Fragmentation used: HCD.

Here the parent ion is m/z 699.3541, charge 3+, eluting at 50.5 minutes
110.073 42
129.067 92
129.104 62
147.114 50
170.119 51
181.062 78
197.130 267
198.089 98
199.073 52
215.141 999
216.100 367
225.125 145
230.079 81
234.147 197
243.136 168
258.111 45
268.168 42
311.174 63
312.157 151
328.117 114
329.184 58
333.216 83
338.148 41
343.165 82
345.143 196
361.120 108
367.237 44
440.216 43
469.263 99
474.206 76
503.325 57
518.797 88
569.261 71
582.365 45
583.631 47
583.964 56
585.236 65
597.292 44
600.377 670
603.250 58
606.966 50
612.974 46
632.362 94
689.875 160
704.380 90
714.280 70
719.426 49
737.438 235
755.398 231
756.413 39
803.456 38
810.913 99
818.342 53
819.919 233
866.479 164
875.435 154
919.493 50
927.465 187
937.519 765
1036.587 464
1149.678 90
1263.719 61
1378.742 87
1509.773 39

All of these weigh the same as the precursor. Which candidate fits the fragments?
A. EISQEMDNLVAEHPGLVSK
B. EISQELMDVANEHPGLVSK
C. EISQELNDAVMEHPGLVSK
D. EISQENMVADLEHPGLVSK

The answer is EISQEMDNLVAEHPGLVSK, option A. Matched fragment ions of the b and y series: 21 for A, 12 for B, 12 for C and 12 for D.

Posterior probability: 99%
Peak labels: 215.141: a2+; 937.519: y9+; 600.377: y6+; 1036.587: y10+; 216.100: internal SQ; 737.438: y7+; 819.919: y15++; 755.398: y14++; 234.147: y2+; 345.143: internal SQE; 927.465: y17++; 243.136: b2+; 866.479: y8+; 689.875: y13++; 875.435: y16-NH3++; 312.157: b3-H2O+; 225.125: b2-H2O+; 361.120: internal MDN; 469.263: y9++; 810.913: y15-H2O++; 198.089: internal SQ-H2O; 632.362: y12++; 1149.678: y11+; 518.797: y10++; 1378.742: y13+; 333.216: y3+; 343.165: internal DNL; 230.079: internal DN; 474.206: internal MDNL; 569.261: b5-H2O+; 311.174: internal ISQ-H2O; 129.104: y1-H2O+; 1263.719: y12+; 329.184: internal ISQ; 503.325: y5+; 147.114: y1+; 719.426: y7-H2O+; 582.365: y6-H2O+; 258.111: internal QE; 367.237: internal PGLV; 440.216: b4-H2O+; 110.073: imm. H; 268.168: internal PGL; 338.148: internal AEH; 1509.773: y14+